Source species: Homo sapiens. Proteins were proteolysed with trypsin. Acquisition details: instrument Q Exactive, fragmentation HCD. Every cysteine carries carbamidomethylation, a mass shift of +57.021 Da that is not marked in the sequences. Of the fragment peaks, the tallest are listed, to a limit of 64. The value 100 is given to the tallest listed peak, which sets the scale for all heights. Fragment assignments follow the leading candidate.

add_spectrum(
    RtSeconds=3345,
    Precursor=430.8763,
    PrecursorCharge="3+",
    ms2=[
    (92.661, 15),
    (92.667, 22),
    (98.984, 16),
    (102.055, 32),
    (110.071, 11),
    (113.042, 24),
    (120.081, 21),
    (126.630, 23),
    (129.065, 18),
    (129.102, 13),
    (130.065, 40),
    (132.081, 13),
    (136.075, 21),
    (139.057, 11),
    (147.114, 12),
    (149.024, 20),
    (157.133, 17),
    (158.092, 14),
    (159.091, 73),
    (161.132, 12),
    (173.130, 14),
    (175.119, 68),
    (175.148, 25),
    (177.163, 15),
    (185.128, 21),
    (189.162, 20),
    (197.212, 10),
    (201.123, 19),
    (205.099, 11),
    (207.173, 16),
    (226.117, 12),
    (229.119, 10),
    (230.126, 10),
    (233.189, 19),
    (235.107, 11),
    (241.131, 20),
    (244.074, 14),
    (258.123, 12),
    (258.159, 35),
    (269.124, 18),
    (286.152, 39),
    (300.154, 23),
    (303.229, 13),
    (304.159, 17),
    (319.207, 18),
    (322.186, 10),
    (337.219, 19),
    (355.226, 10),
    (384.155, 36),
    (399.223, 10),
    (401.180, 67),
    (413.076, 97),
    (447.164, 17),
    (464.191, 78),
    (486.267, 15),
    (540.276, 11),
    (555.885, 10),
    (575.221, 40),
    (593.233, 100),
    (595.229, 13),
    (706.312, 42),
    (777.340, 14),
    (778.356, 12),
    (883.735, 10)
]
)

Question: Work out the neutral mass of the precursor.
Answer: 1289.607 Da, where the mass equals 3 times (m/z − 1.00728).

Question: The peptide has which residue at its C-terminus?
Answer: Arginine (R)

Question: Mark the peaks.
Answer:
175.12: y1
304.16: y2
464.19: y3
593.23: y4
706.31: y5
777.34: y6
286.15: b2
401.18: b3
158.09: y1-NH3
447.16: y3-NH3
575.22: y4-H2O
258.16: a2
300.15: DIA internal
399.22: VDIA internal
102.06: imm. E
159.09: imm. W

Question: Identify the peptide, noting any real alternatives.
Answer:
1) WVDIALECER [0.99]

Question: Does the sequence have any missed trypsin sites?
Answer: No.

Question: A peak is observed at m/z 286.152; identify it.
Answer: Peak at m/z 286.152, assigned b2: the first 2 residues (WV), charge 1+.

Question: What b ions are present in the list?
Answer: b2 and b3.